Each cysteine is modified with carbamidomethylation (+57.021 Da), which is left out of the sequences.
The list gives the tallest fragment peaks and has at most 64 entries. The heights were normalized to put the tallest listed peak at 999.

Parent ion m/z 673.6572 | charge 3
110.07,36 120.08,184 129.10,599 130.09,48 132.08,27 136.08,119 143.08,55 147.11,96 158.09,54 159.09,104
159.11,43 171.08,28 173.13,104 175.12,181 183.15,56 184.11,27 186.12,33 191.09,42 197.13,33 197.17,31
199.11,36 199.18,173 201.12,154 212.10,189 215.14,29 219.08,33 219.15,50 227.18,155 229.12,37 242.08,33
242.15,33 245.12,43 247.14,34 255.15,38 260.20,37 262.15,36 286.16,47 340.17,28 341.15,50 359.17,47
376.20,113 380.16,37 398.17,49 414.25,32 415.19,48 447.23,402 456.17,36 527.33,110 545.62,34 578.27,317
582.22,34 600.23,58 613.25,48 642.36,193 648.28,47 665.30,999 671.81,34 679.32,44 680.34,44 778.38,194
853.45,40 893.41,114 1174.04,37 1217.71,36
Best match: KVWLDPNEGSDISMANSR
Assignment confidence: 99%
Share of listed intensity explained: 61% | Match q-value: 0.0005 | Protein: Large ribosomal subunit protein eL19y (RPL19C, P49693) | Residues: 21-38 | Species: Arabidopsis thaliana | Observed mass: 2017.950 Da | Residues whose order the peaks leave open: K1-W3, P6-N7, E8-S10
What each peak is:
ion	m/z
y1-NH3	158.09
immonium W	159.09
internal IS-CO	173.13
y1	175.12
internal PN-CO	184.11
internal SM-CO	191.09
internal IS	201.12
internal PN	212.10
internal SM	219.08
internal LD	229.12
y2-NH3	245.12
y2	262.15
internal VW	286.16
internal PNE	341.15
y3-NH3	359.17
y3	376.20
internal PNEG	398.17
b3	414.25
y4	447.23
internal DPNE	456.17
b4	527.33
y5	578.27
internal PNEGSD	600.23
b5	642.36
y6-NH3	648.28
y6	665.30
y7	778.38
b7	853.45
y8	893.41

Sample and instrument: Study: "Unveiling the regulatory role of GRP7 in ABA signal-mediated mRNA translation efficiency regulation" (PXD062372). Species: Arabidopsis thaliana. Experimental condition: material: seedlings, 3 days old; strain: Col-0; genotype: pACTIN2::FLAG-eL18y transgenic; extract: anti-FLAG immunoprecipitate; method: in-gel digest, nanoLC-MS/MS Q Exactive. Proteolysis: trypsin. Fragmentation mode: HCD.